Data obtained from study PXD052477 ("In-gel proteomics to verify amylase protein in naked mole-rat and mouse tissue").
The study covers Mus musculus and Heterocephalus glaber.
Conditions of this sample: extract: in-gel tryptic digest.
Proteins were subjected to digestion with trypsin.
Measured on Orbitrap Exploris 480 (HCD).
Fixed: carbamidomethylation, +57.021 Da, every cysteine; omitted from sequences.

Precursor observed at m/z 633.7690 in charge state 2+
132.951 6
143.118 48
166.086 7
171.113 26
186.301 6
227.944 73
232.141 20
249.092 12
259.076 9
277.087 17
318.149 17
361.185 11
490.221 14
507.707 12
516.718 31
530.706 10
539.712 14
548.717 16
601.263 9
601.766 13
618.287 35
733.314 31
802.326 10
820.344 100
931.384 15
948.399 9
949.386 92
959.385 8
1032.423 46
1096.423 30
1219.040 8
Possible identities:
  AVM(ox)ESDQEQ(deam)GR [0.98]
PTMs: oxidation on M3 and deamidation on Q9; Molecular formula: C48H79N15O23S; Share of listed intensity explained: 78%; Bonds covered: 7 of 10; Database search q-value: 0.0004; Precursor neutral mass: 1265.523 Da
Assigned peaks: 143.12 a2; 171.11 b2; 232.14 y2; 249.09 int. M(ox)E-CO; 259.08 int. M(ox)E-H2O; 277.09 int. M(ox)E; 318.15 b3; 361.19 y3; 516.72 y9-CH4SO++; 539.71 y9-H2O++; 548.72 y9++; 601.26 y5-NH3; 601.77 precursor-CH4SO++; 618.29 y5; 733.31 y6; 820.34 y7; 931.38 y8-H2O; 949.39 y8; 1032.42 y9-CH4SO; 1096.42 y9